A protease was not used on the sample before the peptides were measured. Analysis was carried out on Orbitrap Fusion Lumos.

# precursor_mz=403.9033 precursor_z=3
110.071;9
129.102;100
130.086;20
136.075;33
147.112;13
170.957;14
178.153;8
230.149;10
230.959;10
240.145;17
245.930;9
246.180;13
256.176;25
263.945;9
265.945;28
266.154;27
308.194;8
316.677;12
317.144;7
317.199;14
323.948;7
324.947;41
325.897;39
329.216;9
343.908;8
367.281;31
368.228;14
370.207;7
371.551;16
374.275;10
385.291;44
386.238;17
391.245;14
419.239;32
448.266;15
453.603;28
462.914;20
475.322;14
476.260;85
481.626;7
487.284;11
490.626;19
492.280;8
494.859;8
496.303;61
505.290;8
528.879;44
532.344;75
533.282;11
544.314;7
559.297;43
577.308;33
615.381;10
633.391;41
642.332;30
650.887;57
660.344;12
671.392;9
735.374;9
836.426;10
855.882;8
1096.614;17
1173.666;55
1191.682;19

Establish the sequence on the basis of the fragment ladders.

The precursor is at m/z 403.9033, its charge is 3+, and its neutral mass is 1208.688 Da.

y ladder from the C-terminus, baseline water + proton = 19.018:
y1 147.112: +128.094 = K
y2 246.180: +99.068 = V
y3 374.275: +128.095 = K
y4 475.322: +101.047 = T
y5 532.344: +57.022 = G
y6 633.391: +101.047 = T
How far from the last y ion to MH+? 576.30 = a stretch of undetermined residues

b ladder, read from the N-terminal end, beginning with a proton (1.007):
b2 256.176: +255.169 = maybe R + V; order not shown
b3 419.239: +163.063 = Y
b4 476.260: +57.021 = G
b5 577.308: +101.048 = T
b7 735.374: +158.066 = maybe A + S, or G + T; order not shown
b8 836.426: +101.052 = T
Last b ion to whole peptide (MH+, less water): 355.26 = a stretch of undetermined residues

What the steps support is (255.169 Da)YGTTGTKVK; they leave the rest open.

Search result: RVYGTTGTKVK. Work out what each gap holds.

255.169: RV, 255.170 by calculation
Its calculated mass is 1208.688 Da, and the precursor gives 1208.688.

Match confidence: 99%
Interpreted peaks: y1-H2O (129.102), y1-NH3 (130.086), imm Y (136.075), y1 (147.112), y2 (246.180), b2 (256.176), y6-H2O++ (308.194), GTTG internal (317.144), y6++ (317.199), TKV internal (329.216), y3 (374.275), GTKV internal (386.238), a3 (391.245), b3 (419.239), a4 (448.266), y4 (475.322), b4 (476.260), y5 (532.344), b5-H2O (559.297), b5 (577.308), y6-H2O (615.381), y6 (633.391), b6-H2O (660.344), b7 (735.374), b8 (836.426)